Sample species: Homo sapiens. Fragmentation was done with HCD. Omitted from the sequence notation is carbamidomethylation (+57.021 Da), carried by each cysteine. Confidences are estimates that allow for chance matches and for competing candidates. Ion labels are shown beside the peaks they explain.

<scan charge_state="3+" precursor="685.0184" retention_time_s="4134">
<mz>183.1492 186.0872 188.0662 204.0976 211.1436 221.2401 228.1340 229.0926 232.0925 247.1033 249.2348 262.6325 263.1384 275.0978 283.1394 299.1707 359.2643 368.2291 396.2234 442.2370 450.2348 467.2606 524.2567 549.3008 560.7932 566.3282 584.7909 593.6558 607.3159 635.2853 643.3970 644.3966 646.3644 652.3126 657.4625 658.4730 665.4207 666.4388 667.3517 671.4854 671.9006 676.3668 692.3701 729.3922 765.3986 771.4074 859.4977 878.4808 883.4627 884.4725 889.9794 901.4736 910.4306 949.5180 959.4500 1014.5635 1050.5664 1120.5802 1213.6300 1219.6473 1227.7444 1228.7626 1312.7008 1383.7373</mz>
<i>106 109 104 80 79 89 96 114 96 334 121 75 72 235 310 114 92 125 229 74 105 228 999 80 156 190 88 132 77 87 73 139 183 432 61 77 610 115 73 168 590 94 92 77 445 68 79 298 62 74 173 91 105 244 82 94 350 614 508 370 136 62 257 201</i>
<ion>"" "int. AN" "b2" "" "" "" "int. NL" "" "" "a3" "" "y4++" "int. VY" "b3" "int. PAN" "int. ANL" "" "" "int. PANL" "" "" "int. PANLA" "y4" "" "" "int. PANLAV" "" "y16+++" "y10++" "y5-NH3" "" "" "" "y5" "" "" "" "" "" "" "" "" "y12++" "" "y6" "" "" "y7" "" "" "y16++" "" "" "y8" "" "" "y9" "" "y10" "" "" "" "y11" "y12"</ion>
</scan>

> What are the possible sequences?
[+43.0058]-SGSPANLAVYTALLQPHDR
Match confidence: very strong